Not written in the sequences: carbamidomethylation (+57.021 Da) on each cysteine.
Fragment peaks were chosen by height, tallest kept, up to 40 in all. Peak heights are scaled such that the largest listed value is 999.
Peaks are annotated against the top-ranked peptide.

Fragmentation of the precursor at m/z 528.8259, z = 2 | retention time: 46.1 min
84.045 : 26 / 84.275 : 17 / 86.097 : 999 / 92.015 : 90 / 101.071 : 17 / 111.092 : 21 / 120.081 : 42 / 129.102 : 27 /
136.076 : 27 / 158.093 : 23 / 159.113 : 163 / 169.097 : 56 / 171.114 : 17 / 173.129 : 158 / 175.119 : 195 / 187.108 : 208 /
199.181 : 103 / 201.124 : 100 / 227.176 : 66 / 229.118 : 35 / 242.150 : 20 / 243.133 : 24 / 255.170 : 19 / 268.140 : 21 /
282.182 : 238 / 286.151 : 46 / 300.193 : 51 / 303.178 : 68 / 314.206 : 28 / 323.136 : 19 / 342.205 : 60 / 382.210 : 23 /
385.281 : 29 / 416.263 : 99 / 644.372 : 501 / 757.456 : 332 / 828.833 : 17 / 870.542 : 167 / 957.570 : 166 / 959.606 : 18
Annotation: immonium Q-NH3 (84.045); immonium L/I (86.097); immonium Q (101.071); y1-NH3 (158.093); a2 (159.113); b2-H2O (169.097); int SL-CO (173.129); y1 (175.119); b2 (187.108); int LL-CO (199.181); int SL (201.124); int LL (227.176); int LD (229.118); int LQ (242.150); b3-H2O (282.182); y2-NH3 (286.151); b3 (300.193); y2 (303.178); int SLL (314.206); int LLD (342.205); y3 (416.263); y5 (644.372); y6 (757.456); y7 (870.542); y8 (957.570)
Peptide: VSLLDLLQR
Est. probability: 0.99
Mods: none; Formula: C47H85N13O14; Share of listed intensity explained: 91%; Bond coverage: 7 of 8; Observed mass: 1055.637 Da

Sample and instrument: The origin of the sample is Sus scrofa domesticus. Conditions of this sample: material: decellularized heart extracellular matrix hydrogel. The enzyme used for digestion was trypsin. The fragmentation method was HCD, and the measurements were made on Q Exactive HF.